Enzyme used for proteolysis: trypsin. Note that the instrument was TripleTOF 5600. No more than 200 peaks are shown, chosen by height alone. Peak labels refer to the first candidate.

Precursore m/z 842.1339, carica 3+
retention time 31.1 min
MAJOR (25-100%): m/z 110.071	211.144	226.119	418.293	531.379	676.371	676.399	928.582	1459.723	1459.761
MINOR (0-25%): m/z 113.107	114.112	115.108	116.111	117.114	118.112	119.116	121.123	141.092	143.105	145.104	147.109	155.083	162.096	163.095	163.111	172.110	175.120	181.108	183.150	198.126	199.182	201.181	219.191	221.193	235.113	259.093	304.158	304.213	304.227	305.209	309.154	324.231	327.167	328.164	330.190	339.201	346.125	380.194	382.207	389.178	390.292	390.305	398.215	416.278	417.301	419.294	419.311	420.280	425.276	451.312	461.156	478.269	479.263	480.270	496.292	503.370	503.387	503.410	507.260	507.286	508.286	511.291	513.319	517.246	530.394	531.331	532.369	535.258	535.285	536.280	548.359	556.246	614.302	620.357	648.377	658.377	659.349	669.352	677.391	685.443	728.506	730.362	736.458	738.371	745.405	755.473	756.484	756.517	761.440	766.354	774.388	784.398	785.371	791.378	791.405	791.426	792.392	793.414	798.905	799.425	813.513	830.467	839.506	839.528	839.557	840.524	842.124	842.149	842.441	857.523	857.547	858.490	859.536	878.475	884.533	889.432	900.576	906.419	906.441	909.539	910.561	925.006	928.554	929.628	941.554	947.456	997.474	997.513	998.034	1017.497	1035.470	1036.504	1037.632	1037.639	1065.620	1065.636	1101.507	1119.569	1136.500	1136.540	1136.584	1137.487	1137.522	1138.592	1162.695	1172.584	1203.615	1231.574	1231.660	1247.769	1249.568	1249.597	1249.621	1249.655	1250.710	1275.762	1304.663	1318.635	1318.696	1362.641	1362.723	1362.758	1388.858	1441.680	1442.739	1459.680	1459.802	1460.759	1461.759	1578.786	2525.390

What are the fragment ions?
- 175.120: y1 +R
- 513.319: y4 +PQI
- 676.371: y5 +Y
- 791.405: y6 +D
- 906.441: y7 +D
- 1035.470: y8 +E
- 1136.540: y9 +T
- 1249.597: y10 +L
- 1459.761: y12 +PL
- 730.362: y12^2
- 798.905: y13^2 +H
- 997.513: y18^2
- 418.293: b1 +(itraq8)-L
- 531.379: b2 +I
- 685.443: b4 +PG
- 756.484: b5 +A
- 857.547: b6 +T
- 928.582: b7 +A
- 1065.636: b8 +H
- 1162.695: b9 +P
- 1275.762: b10 +L
- 1388.858: b11 +L
- 925.006: b15^2
- 496.292: y4-NH3
- 659.349: y5-NH3
- 774.388: y6-NH3
- 1231.574: y10-H2O
- 1442.739: y12-NH3
- 1578.786: y13-H2O
- 839.528: b6-H2O
- 910.561: b7-H2O
- 736.458: b12-H2O^2
- 858.490: b14-H2O^2
- 390.305: a1
- 503.387: a2
- 1037.639: a8
- 842.124: parent^3
- 155.083: internal PG
- 183.150: internal IP-CO
- 198.126: internal PQ-CO
- 211.144: internal IP
- 226.119: internal PQ
- 324.231: internal PLL
- 327.167: internal PGAT
- 339.201: internal PQI
- 346.125: internal TED
- 425.276: internal PLLT
- 110.071: H immonium
- 113.107: reporter ion
- 114.112: reporter ion
- 115.108: reporter ion
- 116.111: reporter ion
- 117.114: reporter ion
- 118.112: reporter ion
- 119.116: reporter ion
- 121.123: reporter ion
- 419.294: b1 isotope
- 1460.759: y12 isotope

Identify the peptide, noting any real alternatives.
(itraq8)-LIPGATAHPLLTEDDYPQIR, 0.99

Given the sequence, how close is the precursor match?
The error is +6.3 ppm, given a calculated m/z of 842.1286.

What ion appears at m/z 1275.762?
m/z 1275.762 is b10: the first 10 residues (LIPGATAHPL), charge 1+.